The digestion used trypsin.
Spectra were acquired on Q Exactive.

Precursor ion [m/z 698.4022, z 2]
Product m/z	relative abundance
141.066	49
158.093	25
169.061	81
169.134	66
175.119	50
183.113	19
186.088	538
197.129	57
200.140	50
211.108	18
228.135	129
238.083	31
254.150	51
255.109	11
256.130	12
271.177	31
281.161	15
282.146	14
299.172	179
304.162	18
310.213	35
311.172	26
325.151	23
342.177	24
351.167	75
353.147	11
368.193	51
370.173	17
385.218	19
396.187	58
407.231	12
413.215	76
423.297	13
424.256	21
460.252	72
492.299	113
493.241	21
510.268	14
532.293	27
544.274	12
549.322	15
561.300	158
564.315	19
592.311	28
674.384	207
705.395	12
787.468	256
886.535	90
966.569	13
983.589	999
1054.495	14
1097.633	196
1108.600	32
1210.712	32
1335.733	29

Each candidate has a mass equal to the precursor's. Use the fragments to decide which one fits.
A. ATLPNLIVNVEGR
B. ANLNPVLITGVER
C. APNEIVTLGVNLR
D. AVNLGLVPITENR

Answer: B
Matched b and y ions by option: 2 for A, 16 for B, 2 for C and 1 for D.

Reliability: 99%
Assignments:
  158.09 a2
  169.06 b2-NH3
  169.13 internal PV-CO
  175.12 y1
  186.09 b2
  197.13 internal PV
  200.14 internal NL-CO
  228.14 internal NL
  271.18 a3
  281.16 b3-H2O
  282.15 b3-NH3
  299.17 b3
  304.16 y2
  310.21 internal PVL
  311.17 internal NPV
  342.18 internal NLN
  385.22 y3-H2O
  396.19 b4-NH3
  413.22 b4
  423.30 internal PVLI
  424.26 internal LNPV
  460.25 y4
  492.30 y9²⁺
  493.24 b5-NH3
  510.27 b5
  544.27 y5-NH3
  549.32 y10²⁺
  561.30 y5
  592.31 b6-NH3
  674.38 y6
  705.40 b7-NH3
  787.47 y7
  886.54 y8
  966.57 y9-NH3
  983.59 y9
  1097.63 y10
  1210.71 y11